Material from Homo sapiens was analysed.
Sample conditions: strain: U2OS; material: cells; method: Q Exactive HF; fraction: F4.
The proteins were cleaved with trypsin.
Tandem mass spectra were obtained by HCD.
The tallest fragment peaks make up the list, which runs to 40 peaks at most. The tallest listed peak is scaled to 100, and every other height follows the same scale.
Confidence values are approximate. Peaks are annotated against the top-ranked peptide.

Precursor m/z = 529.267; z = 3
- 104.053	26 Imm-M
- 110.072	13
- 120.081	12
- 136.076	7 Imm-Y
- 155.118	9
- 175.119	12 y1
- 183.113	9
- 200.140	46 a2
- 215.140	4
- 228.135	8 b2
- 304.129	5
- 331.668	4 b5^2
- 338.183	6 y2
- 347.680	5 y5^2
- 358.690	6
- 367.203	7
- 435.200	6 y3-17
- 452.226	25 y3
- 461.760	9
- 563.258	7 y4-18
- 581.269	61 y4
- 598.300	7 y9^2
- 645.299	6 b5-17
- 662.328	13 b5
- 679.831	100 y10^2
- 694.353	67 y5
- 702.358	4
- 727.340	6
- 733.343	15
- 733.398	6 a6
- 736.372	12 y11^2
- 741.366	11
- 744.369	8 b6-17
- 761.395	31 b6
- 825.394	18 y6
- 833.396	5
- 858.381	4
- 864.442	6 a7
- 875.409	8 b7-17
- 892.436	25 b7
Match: NLYRDVMLENYR, 0.99
Backbone bonds with an ion: 10 of 11
Neutral mass: 1584.779 Da
Order not shown by the fragments: R4-D5